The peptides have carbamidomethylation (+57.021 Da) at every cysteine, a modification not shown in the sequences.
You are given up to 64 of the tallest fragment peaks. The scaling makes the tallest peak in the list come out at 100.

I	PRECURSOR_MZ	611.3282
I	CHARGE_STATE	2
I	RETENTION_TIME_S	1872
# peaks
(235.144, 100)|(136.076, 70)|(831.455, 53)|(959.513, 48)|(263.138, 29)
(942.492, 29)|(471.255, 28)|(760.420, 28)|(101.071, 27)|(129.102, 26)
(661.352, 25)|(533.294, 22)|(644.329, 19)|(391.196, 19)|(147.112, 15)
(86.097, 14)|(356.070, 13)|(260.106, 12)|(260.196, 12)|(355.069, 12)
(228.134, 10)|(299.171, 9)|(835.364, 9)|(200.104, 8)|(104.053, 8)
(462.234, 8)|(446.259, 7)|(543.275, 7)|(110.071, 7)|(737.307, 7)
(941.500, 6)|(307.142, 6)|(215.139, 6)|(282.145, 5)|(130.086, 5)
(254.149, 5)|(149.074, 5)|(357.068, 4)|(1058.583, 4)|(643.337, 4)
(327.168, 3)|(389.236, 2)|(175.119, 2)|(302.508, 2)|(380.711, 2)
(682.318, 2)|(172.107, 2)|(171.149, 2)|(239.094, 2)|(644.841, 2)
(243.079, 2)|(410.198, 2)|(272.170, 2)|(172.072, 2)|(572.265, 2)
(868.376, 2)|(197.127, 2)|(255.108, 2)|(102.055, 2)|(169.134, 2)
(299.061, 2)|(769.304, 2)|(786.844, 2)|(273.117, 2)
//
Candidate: YVQAVQSGELK (firm, 99%)
Modified residues: none; Calculated mass: 1220.6401 Da; Precursor mass error: +1.4 ppm; Intensity explained: 82%; Bond coverage: 10 of 10; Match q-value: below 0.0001; Species: Nasonia vitripennis; Precursor neutral mass: 1220.642 Da
Interpreted peaks:
- y1 +K, 147.112
- y2 +L, 260.196
- y3 +E, 389.236
- y4 +G, 446.259
- y5 +S, 533.294
- y6 +Q, 661.352
- y7 +V, 760.420
- y7^2, 380.711
- y8 +A, 831.455
- y9 +Q, 959.513
- y10 +V, 1058.583
- b2 +YV, 263.138
- b3 +Q, 391.196
- b4 +A, 462.234
- y1-18, 129.102
- y1-17, 130.086
- y6-18, 643.337
- y6-17, 644.329
- y9-18, 941.500
- y9-17, 942.492
- y9-18^2, 471.255
- a2, 235.144
- internal-QA-28, 172.107
- internal-QA, 200.104
- internal-VQ, 228.134
- internal-QSG-18, 255.108
- internal-QSG, 273.117
- internal-VQA, 299.171
- imm L/I, 86.097
- imm Q, 101.071
- imm E, 102.055
- imm Y, 136.076

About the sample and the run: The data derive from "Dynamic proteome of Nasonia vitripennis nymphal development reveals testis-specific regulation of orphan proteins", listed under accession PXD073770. The sample was taken from Nasonia vitripennis. The protease used was trypsin. Instrument | Q Exactive HF.